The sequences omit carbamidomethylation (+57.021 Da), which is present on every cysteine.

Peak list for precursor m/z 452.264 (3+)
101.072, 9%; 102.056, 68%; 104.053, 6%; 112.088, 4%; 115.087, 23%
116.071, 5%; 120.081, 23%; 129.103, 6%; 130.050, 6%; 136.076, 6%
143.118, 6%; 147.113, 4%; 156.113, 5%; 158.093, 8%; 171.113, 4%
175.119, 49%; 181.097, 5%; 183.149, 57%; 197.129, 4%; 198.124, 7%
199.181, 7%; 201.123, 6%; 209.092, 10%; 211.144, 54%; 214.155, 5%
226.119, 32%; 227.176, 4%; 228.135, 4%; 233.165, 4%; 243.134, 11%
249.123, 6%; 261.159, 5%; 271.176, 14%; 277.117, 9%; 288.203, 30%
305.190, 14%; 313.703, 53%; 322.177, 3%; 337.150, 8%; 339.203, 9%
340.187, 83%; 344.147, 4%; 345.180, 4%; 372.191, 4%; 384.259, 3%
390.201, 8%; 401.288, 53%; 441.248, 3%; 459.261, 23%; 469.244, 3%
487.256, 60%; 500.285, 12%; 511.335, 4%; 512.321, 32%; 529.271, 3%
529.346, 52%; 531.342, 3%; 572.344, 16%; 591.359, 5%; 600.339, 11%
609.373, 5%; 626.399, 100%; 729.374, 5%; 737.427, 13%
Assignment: PLEFLEPQILR
Posterior probability: 99%
Monoisotopic mass: 1353.7656 Da
Matched intensity: 86%
Bonds covered: 9 of 10
Measured neutral mass: 1353.770 Da
Assignments: 175.119 y1+ +R, 288.203 y2+ +L, 401.288 y3+ +I, 529.346 y4+ +Q, 626.399 y5+ +P, 313.703 y5++, 339.203 y8+++ +FLE, 211.144 b2+ +PL, 340.187 b3+ +E, 487.256 b4+ +F, 600.339 b5+ +L, 158.093 y1-NH3+, 271.176 y2-NH3+, 384.259 y3-NH3+, 511.335 y4-H2O+, 512.321 y4-NH3+, 609.373 y5-NH3+, 305.190 y5-NH3++, 737.427 y6-H2O+, 322.177 b3-H2O+, 469.244 b4-H2O+, 183.149 a2+, 459.261 a4+, 572.344 a5+, 198.124 internal PQ-CO, 199.181 internal IL-CO, 226.119 internal PQ, 227.176 internal IL, 233.165 internal FL-CO, 243.134 internal LE, 249.123 internal EF-CO, 261.159 internal FL, 277.117 internal EF, 372.191 internal LEF-H2O, 390.201 internal LEF, 101.072 imm Q, 102.056 imm E, 112.088 imm R-NH3, 120.081 imm F

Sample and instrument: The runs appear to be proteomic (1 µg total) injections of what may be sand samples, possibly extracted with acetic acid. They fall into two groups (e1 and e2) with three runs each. Cleavage enzyme: trypsin. The fragmentation method was HCD.